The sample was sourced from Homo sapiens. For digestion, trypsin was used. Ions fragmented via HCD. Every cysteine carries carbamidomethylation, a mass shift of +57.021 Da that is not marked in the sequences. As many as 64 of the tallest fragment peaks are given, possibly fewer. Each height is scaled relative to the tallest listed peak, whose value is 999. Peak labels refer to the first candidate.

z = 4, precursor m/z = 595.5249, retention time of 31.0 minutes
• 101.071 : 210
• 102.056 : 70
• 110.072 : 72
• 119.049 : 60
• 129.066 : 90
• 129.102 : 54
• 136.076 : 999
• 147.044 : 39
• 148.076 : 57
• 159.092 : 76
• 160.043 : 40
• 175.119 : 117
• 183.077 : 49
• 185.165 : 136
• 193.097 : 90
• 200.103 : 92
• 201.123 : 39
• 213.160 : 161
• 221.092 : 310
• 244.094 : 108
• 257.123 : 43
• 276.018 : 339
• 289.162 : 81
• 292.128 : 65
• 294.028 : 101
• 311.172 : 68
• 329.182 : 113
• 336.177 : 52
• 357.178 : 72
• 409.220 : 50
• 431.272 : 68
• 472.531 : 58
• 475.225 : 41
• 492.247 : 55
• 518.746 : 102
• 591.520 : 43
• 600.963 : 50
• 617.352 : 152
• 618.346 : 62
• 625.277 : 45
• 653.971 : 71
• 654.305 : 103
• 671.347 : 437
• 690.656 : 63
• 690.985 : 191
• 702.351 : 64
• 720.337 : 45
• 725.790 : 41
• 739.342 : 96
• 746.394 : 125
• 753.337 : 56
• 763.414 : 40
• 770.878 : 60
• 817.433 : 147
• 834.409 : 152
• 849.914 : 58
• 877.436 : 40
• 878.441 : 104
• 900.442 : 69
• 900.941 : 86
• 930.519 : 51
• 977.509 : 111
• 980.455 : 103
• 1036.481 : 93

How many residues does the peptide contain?
A total of 20 residues.

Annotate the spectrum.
[(101.071, "Q immonium"), (102.056, "E immonium"), (110.072, "H immonium"), (129.066, "int GA"), (136.076, "Y immonium"), (159.092, "W immonium"), (175.119, "y1+"), (193.097, "a2+"), (200.103, "int AQ"), (221.092, "b2+"), (257.123, "int GAQ"), (292.128, "b3+"), (409.220, "y6++"), (431.272, "y3+"), (617.352, "y4+"), (653.971, "y16+++"), (654.305, "y16+++ iso1"), (702.351, "y11++"), (720.337, "y18+++"), (739.342, "y19+++"), (746.394, "y5+"), (770.878, "y12++"), (817.433, "y6+"), (849.914, "y14++"), (900.442, "y15++"), (900.941, "y15++ iso1"), (930.519, "y7+"), (980.455, "y16++")]

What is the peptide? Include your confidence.
YGAQCTSAHSQEELAEWQKR (confidence 0.99)

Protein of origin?
Probable helicase with zinc finger domain (HELZ, P42694), residues 195 to 214.

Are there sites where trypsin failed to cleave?
1, namely after K19.

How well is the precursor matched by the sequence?
That is an error of -0.2 ppm, since the calculated m/z is 595.5250.